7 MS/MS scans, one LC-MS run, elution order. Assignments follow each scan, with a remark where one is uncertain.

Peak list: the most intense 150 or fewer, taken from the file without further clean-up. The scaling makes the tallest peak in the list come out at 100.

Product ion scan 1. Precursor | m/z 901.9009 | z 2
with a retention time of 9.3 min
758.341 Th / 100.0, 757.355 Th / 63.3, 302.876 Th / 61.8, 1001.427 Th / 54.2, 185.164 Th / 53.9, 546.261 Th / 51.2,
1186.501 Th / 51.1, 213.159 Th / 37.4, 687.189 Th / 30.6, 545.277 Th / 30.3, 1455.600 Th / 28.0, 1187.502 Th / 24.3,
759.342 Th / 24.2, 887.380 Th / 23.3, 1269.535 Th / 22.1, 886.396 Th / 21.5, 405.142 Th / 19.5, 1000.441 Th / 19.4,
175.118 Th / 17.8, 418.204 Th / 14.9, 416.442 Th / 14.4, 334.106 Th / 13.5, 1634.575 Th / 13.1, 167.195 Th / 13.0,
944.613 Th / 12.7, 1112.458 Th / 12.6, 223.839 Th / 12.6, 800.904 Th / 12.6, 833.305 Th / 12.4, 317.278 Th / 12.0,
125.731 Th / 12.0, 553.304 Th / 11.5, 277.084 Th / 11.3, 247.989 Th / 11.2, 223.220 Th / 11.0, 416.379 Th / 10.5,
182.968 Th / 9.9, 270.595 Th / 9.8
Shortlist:
1) LVAGEM[Oxidation]GQNEPDQGGQ[Deamidated]R: highly likely
Elemental formula: C71H115N23O30S | Monoisotopic mass: 1801.7901 Da | Error: -1.6 ppm | Intensity explained: 58% | Measured neutral mass: 1801.787 Da
Matched peaks:
* 175.118 = y1+
* 185.164 = a2+
* 213.159 = b2+
* 277.084 = int. EM[Oxidation]
* 334.106 = int. GEM[Oxidation]
* 405.142 = int. AGEM[Oxidation]
* 418.204 = y4+
* 546.261 = y5+
* 758.341 = y7+
* 759.342 = y7+ iso1
* 887.380 = y8+
* 1001.427 = y9+
* 1112.458 = y10-NH3+
* 1186.501 = y11+
* 1187.502 = y11+ iso1
* 1269.535 = y12-CH4SO+
* 1455.600 = y14-CH4SO+

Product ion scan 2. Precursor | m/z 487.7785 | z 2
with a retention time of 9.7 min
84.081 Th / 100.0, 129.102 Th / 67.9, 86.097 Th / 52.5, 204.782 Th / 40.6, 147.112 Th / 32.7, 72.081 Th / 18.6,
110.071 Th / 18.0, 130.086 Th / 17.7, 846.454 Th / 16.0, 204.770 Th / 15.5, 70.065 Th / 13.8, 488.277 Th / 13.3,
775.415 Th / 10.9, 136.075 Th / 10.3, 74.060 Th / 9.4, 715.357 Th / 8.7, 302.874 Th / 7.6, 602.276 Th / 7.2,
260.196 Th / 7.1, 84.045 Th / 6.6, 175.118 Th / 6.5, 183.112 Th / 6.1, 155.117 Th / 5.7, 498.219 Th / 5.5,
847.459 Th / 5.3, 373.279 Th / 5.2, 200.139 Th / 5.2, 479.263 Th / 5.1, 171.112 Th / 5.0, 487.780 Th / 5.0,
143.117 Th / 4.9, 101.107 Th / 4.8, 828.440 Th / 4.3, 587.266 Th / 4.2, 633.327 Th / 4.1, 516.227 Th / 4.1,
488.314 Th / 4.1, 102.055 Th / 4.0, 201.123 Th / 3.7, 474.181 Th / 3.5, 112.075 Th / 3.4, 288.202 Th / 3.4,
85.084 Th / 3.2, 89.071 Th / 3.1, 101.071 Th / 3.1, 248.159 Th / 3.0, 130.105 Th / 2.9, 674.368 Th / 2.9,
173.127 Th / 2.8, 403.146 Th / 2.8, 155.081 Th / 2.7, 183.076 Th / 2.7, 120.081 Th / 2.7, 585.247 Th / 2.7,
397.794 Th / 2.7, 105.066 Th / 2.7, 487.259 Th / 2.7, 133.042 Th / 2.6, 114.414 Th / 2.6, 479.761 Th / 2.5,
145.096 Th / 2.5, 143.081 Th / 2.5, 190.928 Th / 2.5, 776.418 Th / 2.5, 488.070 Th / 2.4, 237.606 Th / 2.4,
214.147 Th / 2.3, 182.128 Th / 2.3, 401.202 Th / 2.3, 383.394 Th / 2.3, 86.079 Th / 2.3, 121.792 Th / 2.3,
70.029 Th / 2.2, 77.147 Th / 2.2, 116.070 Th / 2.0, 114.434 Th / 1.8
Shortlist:
1) KATADN[Deamidated]LIK: highly likely
Elemental formula: C42H75N11O15 | Monoisotopic mass: 973.5444 Da | Error: -2.0 ppm | Intensity explained: 59% | Measured neutral mass: 973.542 Da
Matched peaks:
* 74.060 = imm(T)
* 84.081 = imm(K-NH3)
* 85.084 = imm(K-NH3) iso1
* 86.097 = imm(L/I)
* 101.107 = a1+
* 129.102 = y1-H2O+
* 130.086 = y1-NH3+
* 130.105 = y1-H2O+ iso1
* 147.112 = y1+
* 182.128 = b2-H2O+
* 183.112 = b2-NH3+
* 200.139 = b2+
* 260.196 = y2+
* 373.279 = y3+
* 403.146 = int. TADN[Deamidated]
* 479.263 = p-NH3++
* 479.761 = p-NH3++ iso1
* 487.780 = p++
* 585.247 = b6-NH3+
* 602.276 = b6+
* 674.368 = y6+
* 715.357 = b7+
* 775.415 = y7+
* 776.418 = y7+ iso1
* 828.440 = b8+
* 846.454 = y8+
* 847.459 = y8+ iso1

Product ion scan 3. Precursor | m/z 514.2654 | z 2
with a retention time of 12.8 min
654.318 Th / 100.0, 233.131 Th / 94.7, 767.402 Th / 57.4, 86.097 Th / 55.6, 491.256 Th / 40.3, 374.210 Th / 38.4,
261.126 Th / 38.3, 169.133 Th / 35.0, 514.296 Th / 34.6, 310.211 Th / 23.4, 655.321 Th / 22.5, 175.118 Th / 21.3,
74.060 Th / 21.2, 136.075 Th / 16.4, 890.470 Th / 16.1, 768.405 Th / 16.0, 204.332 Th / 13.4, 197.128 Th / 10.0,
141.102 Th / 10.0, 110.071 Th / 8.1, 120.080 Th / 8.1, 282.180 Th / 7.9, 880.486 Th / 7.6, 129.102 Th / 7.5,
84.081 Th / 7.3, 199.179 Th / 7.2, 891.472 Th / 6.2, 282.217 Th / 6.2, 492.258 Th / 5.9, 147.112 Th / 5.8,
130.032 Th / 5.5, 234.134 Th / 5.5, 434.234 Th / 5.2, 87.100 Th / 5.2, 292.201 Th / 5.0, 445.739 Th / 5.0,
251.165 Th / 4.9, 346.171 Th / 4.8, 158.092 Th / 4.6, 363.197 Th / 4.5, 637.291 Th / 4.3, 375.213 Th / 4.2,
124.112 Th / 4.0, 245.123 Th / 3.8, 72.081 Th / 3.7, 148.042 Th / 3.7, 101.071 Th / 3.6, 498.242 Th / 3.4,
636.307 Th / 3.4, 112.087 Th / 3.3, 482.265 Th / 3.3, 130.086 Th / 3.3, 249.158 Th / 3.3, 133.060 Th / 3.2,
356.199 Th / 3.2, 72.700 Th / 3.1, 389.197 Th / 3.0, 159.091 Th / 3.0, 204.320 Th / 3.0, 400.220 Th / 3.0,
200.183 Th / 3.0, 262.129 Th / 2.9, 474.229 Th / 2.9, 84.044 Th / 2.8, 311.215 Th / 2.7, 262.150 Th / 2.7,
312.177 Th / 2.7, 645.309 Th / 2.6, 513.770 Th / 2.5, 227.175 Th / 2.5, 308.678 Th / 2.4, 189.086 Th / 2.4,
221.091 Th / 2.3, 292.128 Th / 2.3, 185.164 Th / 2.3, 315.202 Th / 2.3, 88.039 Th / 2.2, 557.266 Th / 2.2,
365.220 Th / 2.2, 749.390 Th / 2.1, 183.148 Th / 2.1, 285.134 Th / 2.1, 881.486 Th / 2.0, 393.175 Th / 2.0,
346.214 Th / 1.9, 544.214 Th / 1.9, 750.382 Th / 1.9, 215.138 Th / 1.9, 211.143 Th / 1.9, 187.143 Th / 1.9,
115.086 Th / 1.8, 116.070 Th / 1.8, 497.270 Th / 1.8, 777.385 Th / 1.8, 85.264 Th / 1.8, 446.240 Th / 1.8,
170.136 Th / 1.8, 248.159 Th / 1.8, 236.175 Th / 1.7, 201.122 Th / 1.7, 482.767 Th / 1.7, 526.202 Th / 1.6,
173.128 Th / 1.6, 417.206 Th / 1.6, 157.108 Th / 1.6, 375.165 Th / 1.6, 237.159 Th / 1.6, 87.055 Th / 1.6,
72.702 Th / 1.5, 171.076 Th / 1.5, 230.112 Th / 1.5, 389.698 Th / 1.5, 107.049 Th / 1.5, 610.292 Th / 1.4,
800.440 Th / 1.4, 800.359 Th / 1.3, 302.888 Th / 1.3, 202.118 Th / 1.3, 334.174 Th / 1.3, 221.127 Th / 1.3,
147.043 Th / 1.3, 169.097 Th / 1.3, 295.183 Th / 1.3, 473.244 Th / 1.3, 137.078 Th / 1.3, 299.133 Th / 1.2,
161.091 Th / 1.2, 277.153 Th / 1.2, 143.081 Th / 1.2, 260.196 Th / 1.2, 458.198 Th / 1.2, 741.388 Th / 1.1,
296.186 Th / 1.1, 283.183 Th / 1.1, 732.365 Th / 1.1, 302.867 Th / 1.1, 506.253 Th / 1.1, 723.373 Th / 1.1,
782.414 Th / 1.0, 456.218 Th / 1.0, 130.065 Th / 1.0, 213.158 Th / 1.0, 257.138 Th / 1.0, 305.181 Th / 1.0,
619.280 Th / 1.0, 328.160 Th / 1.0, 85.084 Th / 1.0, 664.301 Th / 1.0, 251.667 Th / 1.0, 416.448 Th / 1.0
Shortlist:
1) M[Oxidation]IIEEAKR with a sodium ion in place of a proton (+21.982 Da) (unlocalised): highly likely
Measured neutral mass: 1026.516 Da
Matched peaks:
* 84.044 = imm(E-H2O)
* 84.081 = imm(K-NH3)
* 85.084 = imm(K-NH3) iso1
* 86.097 = imm(L/I)
* 87.100 = imm(L/I) iso1
* 112.087 = imm(R-NH3)
* 157.108 = y1-H2O+
* 158.092 = y1-NH3+
* 175.118 = y1+
* 197.128 = b2-CH4SO+
* 199.179 = int. II-CO
* 227.175 = int. II
* 233.131 = a2+
* 234.134 = a2+ iso1
* 261.126 = b2+
* 262.129 = b2+ iso1
* 310.211 = b3-CH4SO+
* 311.215 = b3-CH4SO+ iso1
* 346.214 = a3+
* 356.199 = b3-H2O+
* 374.210 = b3+
* 375.213 = b3+ iso1
* 482.265 = p-CH4SO++
* 482.767 = p-CH4SO++ iso1
* 636.307 = y5-H2O+
* 637.291 = y5-NH3+
* 654.318 = y5+
* 655.321 = y5+ iso1
* 749.390 = y6-H2O+
* 750.382 = y6-NH3+
* 767.402 = y6+
* 768.405 = y6+ iso1
* 880.486 = y7+
* 881.486 = y7+ iso1

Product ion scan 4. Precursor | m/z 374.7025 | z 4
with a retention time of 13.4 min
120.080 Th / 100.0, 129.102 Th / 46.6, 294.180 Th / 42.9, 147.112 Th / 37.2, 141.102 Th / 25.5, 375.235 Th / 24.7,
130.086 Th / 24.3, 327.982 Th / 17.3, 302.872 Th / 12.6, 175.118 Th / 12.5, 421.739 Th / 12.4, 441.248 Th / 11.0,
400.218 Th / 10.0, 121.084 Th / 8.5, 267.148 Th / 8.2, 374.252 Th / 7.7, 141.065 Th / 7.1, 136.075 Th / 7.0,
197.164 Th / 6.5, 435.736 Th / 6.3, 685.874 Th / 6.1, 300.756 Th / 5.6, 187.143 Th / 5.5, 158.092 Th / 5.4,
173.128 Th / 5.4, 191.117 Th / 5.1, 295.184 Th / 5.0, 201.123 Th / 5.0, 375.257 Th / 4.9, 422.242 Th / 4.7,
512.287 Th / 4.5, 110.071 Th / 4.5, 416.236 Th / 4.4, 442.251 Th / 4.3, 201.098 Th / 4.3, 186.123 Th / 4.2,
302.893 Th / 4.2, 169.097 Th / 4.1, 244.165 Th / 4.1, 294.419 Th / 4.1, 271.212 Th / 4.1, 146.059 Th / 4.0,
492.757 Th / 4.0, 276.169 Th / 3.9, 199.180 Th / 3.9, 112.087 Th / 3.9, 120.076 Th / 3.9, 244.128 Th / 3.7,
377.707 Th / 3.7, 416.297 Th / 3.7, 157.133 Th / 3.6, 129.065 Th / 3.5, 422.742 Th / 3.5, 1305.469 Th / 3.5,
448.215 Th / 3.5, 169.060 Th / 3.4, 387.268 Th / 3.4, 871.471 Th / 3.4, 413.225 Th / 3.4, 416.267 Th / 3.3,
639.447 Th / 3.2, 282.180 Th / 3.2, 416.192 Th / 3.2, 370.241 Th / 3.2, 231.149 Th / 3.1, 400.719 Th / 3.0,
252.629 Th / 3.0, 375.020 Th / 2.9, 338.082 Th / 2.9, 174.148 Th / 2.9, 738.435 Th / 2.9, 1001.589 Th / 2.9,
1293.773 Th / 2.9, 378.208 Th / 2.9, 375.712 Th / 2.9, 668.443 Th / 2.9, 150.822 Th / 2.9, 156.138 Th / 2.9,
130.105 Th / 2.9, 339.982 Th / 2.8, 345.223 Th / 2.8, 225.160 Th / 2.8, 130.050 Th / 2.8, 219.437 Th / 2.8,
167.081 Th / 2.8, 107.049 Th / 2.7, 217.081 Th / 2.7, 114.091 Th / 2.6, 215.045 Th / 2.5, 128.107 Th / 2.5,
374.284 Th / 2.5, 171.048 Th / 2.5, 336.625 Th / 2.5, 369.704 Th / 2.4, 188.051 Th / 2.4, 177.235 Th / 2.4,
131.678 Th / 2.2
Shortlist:
1) [Carbamidomethyl]-KIAKDEGANAFFK: about even
2) K[Carbamidomethyl]IAKDEGANAFFK: less likely
The peaks do not settle the modification site.
Measured neutral mass: 1494.781 Da
Matched peaks under the best match:
* 120.080 = imm(F)
* 121.084 = imm(F) iso1
* 129.065 = int. GA
* 129.102 = y1-H2O+
* 130.086 = y1-NH3+
* 130.105 = y1-H2O+ iso1
* 141.102 = b2-H2O++
* 147.112 = y1+
* 186.123 = b1+
* 244.128 = int. KD
* 267.148 = b7+++
* 271.212 = a2+
* 276.169 = y2-H2O+
* 282.180 = b2-NH3+
* 294.180 = y2+
* 295.184 = y2+ iso1
* 370.241 = b3+
* 400.218 = b7++
* 400.719 = b7++ iso1
* 435.736 = b8++
* 441.248 = y3+
* 442.251 = y3+ iso1
* 492.757 = b9++
* 512.287 = y4+

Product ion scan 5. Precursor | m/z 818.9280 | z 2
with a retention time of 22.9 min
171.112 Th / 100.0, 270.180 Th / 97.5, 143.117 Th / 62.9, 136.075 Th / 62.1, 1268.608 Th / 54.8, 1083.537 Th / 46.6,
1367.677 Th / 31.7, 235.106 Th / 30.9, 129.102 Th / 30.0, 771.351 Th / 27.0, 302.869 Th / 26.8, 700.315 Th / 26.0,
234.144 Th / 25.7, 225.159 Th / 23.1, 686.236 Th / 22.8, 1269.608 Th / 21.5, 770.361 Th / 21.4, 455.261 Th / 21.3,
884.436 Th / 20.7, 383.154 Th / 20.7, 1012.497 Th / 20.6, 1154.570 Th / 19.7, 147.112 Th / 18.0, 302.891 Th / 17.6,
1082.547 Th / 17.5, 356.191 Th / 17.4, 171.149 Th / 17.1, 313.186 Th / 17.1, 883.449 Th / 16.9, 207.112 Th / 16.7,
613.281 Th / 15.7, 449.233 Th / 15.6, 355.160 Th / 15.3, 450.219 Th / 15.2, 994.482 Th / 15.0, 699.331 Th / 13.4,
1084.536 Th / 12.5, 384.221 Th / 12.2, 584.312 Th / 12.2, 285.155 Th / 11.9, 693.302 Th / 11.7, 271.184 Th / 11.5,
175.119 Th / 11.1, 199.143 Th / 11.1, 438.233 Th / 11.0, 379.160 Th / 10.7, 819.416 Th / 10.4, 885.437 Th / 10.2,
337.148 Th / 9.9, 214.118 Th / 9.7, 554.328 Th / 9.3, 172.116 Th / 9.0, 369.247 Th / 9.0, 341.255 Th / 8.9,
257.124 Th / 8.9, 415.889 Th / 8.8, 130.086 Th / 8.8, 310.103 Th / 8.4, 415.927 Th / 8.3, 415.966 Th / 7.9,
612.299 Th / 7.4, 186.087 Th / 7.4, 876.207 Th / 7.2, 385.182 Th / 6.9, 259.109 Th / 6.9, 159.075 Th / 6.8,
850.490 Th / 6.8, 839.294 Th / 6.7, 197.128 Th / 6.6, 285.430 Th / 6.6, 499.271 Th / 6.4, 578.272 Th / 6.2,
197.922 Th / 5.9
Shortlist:
1) AVVVNAAQLASYSQ[Deamidated]SK: about even
2) AVVVNAAQ[Deamidated]LASYSQSK: about even
The peaks do not settle the modification site.
Measured neutral mass: 1635.841 Da
Matched peaks under the best match:
* 129.102 = y1-H2O+
* 130.086 = y1-NH3+
* 136.075 = imm(Y)
* 143.117 = a2+
* 147.112 = y1+
* 159.075 = int. AS
* 171.112 = b2+
* 171.149 = int. VV-CO
* 172.116 = b2+ iso1
* 186.087 = int. NA
* 199.143 = int. VV
* 214.118 = int. VN
* 234.144 = y2+
* 257.124 = int. NAA
* 270.180 = b3+
* 271.184 = b3+ iso1
* 285.155 = int. VNA
* 313.186 = int. VVN
* 341.255 = a4+
* 356.191 = int. VNAA
* 369.247 = b4+
* 384.221 = int. VVNA
* 385.182 = int. NAAQ
* 450.219 = y4+
* 554.328 = b6+
* 613.281 = y5+
* 700.315 = y6+
* 771.351 = y7+
* 884.436 = y8+
* 885.437 = y8+ iso1
* 994.482 = y9-H2O+
* 1012.497 = y9+
* 1083.537 = y10+
* 1084.536 = y10+ iso1
* 1154.570 = y11+
* 1268.608 = y12+
* 1269.608 = y12+ iso1
* 1367.677 = y13+

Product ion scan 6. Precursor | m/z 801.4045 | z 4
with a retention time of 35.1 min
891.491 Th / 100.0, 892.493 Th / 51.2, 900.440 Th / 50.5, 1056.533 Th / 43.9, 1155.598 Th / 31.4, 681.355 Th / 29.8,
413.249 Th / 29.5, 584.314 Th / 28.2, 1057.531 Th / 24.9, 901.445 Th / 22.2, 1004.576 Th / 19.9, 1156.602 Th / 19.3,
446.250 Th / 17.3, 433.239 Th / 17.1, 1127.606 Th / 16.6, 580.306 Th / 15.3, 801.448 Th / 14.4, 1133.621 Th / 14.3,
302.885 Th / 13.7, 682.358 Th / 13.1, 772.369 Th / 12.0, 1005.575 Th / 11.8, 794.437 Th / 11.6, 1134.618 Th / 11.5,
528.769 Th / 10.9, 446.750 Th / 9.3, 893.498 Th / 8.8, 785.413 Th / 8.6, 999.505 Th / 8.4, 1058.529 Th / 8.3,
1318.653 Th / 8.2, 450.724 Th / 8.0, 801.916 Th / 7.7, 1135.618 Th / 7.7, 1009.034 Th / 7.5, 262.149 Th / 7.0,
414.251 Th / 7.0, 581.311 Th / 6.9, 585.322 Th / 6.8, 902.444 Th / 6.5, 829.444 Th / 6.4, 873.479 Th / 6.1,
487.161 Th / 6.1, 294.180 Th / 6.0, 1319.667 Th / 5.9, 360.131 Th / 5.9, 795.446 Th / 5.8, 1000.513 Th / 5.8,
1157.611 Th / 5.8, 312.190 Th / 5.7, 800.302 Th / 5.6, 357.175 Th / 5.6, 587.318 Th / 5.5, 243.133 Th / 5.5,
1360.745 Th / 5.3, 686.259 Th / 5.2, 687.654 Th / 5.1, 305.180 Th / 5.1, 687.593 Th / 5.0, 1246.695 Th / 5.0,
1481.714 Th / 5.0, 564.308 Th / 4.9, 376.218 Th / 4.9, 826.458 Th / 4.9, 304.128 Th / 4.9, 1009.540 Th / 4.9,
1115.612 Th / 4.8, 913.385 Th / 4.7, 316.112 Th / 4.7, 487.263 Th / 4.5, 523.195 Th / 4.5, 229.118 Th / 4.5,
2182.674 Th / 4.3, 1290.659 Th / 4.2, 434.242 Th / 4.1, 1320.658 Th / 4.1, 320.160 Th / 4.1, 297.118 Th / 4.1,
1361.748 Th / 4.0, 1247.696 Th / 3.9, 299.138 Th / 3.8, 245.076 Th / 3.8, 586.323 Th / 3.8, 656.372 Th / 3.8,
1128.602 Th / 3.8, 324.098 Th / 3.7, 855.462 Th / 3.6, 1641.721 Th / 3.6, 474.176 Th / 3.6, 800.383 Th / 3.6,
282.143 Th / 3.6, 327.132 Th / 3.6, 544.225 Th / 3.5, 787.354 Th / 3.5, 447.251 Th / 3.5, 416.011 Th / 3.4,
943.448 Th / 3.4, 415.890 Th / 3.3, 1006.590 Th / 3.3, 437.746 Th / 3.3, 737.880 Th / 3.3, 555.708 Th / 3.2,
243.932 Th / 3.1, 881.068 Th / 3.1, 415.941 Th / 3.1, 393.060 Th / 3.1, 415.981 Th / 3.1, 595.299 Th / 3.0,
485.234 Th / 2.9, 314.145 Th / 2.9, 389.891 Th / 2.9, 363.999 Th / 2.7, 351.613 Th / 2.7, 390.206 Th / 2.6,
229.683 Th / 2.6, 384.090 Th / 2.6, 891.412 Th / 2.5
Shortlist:
1) ISRVEAEDLGVYYC[Carbamidomethyl]FQGSHVPLTFGAGTK at M+1: highly likely
Elemental formula: C144H217N37O44S | Monoisotopic mass: 3200.5601 Da | Intensity explained: 46% | Measured neutral mass: 3201.589 Da (M+1 peak)
Matched peaks:
* 229.118 = int. VE
* 245.076 = int. ED
* 282.143 = y6-NH3++
* 294.180 = int. PLT-H2O
* 299.138 = int. YY-CO
* 305.180 = y3+
* 312.190 = int. PLT
* 316.112 = int. AED
* 320.160 = int. GVY
* 324.098 = int. YC[Carbamidomethyl]
* 327.132 = int. YY
* 376.218 = y4+
* 433.239 = y5+
* 434.242 = y5+ iso1
* 446.250 = y9++
* 446.750 = y9++ iso1
* 447.251 = y9++ iso2
* 450.724 = b8++
* 487.161 = int. YYC[Carbamidomethyl]
* 564.308 = y11++
* 580.306 = y6+
* 581.311 = y6+ iso1
* 587.318 = int. PLTFGA
* 656.372 = b6+
* 681.355 = y7+
* 682.358 = y7+ iso1
* 785.413 = b7+
* 794.437 = y8+
* 795.446 = y8+ iso1
* 873.479 = y9-H2O+
* 891.491 = y9+
* 892.493 = y9+ iso1
* 893.498 = y9+ iso2
* 900.440 = b8+
* 901.445 = b8+ iso1
* 902.444 = b8+ iso2
* 1127.606 = y11+
* 1128.602 = y11+ iso1

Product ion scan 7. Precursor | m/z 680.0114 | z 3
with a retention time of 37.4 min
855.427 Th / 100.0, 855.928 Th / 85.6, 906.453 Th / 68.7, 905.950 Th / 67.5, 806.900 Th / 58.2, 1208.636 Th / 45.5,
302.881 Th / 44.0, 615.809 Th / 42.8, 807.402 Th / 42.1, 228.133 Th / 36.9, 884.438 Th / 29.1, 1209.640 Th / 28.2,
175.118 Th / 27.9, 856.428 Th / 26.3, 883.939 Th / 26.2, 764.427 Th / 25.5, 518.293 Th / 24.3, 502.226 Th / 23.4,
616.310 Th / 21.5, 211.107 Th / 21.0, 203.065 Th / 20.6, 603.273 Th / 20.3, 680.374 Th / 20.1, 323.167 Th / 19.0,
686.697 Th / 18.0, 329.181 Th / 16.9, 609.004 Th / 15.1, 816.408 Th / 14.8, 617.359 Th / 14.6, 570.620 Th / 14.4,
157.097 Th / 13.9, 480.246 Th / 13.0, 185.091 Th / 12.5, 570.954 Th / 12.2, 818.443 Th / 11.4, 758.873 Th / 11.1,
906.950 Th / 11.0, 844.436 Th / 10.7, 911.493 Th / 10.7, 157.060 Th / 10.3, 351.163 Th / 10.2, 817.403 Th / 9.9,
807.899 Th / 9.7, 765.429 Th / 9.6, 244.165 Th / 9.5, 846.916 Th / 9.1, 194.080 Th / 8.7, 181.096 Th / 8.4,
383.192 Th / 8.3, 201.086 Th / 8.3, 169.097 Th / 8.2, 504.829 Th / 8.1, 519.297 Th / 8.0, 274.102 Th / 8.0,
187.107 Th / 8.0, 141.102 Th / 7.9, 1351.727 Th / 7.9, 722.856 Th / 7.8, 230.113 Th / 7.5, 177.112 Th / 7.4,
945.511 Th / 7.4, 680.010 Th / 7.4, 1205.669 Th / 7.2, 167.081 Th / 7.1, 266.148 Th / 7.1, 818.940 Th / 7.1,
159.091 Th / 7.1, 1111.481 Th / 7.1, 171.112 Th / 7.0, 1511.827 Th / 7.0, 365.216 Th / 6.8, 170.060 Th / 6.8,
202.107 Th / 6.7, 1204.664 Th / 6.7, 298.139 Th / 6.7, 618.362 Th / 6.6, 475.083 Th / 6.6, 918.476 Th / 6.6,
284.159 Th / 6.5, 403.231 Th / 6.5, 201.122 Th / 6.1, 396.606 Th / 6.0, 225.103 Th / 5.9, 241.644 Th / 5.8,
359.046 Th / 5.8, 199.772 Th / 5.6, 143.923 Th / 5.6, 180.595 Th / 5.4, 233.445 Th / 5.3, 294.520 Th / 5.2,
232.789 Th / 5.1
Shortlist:
1) VQTPPAVDPAEFFVLTER with a sodium ion in place of a proton (+21.982 Da); the site is not settled: highly likely
Measured neutral mass: 2037.012 Da
Matched peaks:
* 141.102 = int. PA-CO
* 169.097 = int. PA
* 171.112 = int. AV
* 175.118 = y1+
* 201.086 = int. AE
* 211.107 = b2-NH3+
* 228.133 = b2+
* 230.113 = int. QT
* 266.148 = int. PPA
* 298.139 = int. PAE
* 329.181 = b3+
* 365.216 = int. PPAV
* 502.226 = int. PPAVD[Cation:Na]
* 518.293 = y4+
* 519.297 = y4+ iso1
* 570.620 = y15+++
* 570.954 = y15+++ iso1
* 617.359 = y5+
* 618.362 = y5+ iso1
* 680.010 = p+++
* 722.856 = y12++
* 764.427 = y6+
* 765.429 = y6+ iso1
* 806.900 = y14++
* 807.402 = y14++ iso1
* 807.899 = y14++ iso2
* 846.916 = y15-NH3++
* 855.427 = y15++
* 855.928 = y15++ iso1
* 856.428 = y15++ iso2
* 905.950 = y16++
* 906.453 = y16++ iso1
* 906.950 = y16++ iso2
* 911.493 = y7+
* 1208.636 = y10+
* 1209.640 = y10+ iso1

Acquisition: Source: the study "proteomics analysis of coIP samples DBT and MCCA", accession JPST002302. The sample was taken from Mus musculus. Experimental condition: genotype: wild type; treatment: anti-MCCA antibody pull-down. For digestion, trypsin was used. Note that the data were acquired on Q Exactive with HCD fragmentation.